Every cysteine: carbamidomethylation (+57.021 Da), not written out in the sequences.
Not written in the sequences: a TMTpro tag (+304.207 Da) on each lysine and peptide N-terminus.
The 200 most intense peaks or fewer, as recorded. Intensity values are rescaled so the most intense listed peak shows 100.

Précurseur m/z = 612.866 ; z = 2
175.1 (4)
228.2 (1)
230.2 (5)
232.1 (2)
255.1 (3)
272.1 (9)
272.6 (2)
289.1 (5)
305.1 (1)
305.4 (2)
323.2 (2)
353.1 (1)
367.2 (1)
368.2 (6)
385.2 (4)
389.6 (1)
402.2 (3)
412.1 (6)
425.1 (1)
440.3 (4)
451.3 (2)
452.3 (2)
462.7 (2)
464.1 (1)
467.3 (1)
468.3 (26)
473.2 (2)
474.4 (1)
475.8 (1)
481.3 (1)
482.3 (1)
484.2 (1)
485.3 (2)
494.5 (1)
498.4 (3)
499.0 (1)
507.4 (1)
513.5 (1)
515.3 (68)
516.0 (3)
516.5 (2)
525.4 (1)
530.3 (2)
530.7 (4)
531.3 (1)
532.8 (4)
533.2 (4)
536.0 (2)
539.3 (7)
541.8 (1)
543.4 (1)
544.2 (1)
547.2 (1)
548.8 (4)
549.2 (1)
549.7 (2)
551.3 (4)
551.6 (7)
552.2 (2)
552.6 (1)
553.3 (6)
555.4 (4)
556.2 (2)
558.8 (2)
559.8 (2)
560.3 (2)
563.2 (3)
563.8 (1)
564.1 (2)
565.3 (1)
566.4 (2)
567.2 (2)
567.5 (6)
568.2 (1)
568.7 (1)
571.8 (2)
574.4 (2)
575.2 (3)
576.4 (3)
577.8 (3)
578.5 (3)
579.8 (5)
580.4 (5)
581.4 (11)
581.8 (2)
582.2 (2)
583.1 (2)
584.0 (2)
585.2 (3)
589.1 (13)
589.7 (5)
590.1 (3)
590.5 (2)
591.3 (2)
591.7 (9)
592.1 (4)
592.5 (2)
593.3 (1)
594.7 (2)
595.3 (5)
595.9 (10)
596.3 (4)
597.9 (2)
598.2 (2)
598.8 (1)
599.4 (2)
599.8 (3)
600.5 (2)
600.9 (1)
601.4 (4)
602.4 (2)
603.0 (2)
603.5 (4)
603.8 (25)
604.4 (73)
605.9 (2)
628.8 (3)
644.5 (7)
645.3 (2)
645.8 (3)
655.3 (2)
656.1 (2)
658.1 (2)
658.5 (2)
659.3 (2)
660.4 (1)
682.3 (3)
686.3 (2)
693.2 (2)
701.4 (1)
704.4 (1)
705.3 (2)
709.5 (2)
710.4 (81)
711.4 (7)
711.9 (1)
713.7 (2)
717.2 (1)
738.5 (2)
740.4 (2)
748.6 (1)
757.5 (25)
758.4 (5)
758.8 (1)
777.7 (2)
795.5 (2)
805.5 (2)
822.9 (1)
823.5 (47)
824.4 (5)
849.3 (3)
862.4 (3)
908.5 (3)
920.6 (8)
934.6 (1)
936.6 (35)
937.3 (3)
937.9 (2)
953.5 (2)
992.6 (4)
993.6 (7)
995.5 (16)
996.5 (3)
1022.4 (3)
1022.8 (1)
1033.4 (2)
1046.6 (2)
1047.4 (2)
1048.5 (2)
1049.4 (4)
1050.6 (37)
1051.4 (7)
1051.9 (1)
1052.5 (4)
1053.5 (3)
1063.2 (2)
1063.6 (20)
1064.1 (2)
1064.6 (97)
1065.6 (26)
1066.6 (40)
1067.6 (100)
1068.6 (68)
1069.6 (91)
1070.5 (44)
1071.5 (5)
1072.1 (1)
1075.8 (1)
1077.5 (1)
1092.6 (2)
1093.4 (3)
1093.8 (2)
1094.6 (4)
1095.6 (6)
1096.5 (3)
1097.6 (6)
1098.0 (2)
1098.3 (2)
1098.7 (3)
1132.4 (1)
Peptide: YLELLNR
Certainty: 99%
PTMs: only the fixed ones; Molecular formula: C50[13C]7H94N12[15N]2O15; Matched intensity: 29%; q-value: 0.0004; Taxon: Streptomyces formicae; Neutral mass: 1223.717 Da; Residues the ladder does not order: none
Annotated peaks: y1+ at 175.1; y2-NH3+ at 272.1; y3-NH3+ at 385.2; y3+ at 402.2; a1+ at 440.3; b1+ at 468.3; y4+ at 515.3; a2+ at 553.3; b2+ at 581.4; precursor-H2O++ at 603.8; y5+ at 644.5; y5+ M+1 at 645.3; b3+ at 710.4; b3+ M+1 at 711.4; y6+ at 757.5; y6+ M+1 at 758.4; b4+ at 823.5; b4+ M+1 at 824.4; b5+ at 936.6; b6+ at 1050.6; b6+ M+1 at 1051.4

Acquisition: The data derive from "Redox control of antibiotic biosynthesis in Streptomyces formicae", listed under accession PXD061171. The sample under study is from Streptomyces formicae. Sample details: material: whole-cell biomass; medium: SFM agar; time: 5 days growth. Protease: trypsin. Which instrument and fragmentation? Orbitrap Eclipse and CID. Low-resolution MS/MS; allow 0.5 m/z on fragment masses.